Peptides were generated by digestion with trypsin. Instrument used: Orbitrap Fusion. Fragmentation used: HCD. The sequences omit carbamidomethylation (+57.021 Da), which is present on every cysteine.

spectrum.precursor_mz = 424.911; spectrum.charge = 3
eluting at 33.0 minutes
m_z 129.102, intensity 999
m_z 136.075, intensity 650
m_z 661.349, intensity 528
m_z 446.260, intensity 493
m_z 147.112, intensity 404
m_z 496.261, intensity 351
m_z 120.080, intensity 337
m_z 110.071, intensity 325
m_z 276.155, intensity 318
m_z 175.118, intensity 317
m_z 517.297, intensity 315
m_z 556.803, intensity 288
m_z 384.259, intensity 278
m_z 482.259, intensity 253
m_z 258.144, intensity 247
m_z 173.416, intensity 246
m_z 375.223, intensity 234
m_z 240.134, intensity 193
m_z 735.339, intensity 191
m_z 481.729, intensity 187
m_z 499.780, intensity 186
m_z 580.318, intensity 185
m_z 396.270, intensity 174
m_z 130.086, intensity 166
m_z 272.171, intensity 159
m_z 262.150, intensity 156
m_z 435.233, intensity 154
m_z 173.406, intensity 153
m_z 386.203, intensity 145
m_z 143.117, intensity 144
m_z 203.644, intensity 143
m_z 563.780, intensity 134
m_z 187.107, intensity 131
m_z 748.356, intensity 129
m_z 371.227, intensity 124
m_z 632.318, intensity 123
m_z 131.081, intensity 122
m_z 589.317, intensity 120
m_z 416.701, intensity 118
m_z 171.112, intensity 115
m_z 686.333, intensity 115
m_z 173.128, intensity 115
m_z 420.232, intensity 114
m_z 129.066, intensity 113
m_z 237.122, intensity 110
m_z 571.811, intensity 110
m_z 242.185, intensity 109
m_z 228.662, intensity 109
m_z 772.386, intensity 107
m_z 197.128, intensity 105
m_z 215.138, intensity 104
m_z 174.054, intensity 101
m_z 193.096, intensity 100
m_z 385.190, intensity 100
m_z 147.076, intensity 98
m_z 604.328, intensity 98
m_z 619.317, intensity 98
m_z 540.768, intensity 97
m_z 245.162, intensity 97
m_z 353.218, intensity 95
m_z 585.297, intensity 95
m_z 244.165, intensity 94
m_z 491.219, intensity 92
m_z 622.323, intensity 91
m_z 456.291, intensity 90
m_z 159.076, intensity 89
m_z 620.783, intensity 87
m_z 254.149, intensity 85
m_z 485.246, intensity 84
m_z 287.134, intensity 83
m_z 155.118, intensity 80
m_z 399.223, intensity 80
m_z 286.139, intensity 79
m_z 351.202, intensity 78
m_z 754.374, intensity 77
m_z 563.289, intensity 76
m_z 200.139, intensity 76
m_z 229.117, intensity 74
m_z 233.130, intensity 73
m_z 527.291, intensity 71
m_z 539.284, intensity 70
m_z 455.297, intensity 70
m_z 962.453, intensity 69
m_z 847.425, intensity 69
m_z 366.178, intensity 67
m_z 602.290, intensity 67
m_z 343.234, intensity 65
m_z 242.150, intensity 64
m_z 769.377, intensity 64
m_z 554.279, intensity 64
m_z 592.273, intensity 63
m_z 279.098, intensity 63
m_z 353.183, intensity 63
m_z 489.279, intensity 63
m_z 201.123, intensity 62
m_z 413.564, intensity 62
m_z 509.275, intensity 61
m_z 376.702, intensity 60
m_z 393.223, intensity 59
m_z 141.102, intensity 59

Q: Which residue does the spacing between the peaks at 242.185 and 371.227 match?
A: A residue mass of 129.043, that of glutamate (E), matches the observed gap of 129.042.

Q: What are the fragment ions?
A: 147.112 -> y1 +K | 276.155 -> y2 +E | 375.223 -> y3 +V | 446.260 -> y4 +A | 517.297 -> y5 +A | 604.328 -> y6 +S | 661.349 -> y7 +G | 580.318 -> y11^2+ | 242.185 -> b2 +LK | 371.227 -> b3 +E | 129.102 -> y1-H2O | 130.086 -> y1-NH3 | 258.144 -> y2-H2O | 772.386 -> y8-NH3 | 386.203 -> y8-H2O^2+ | 353.218 -> b3-H2O | 343.234 -> a3 | 242.150 -> int(AAV) | 287.134 -> int(GSAA)

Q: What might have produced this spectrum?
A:
- LKELQGSAAVEK (0.99)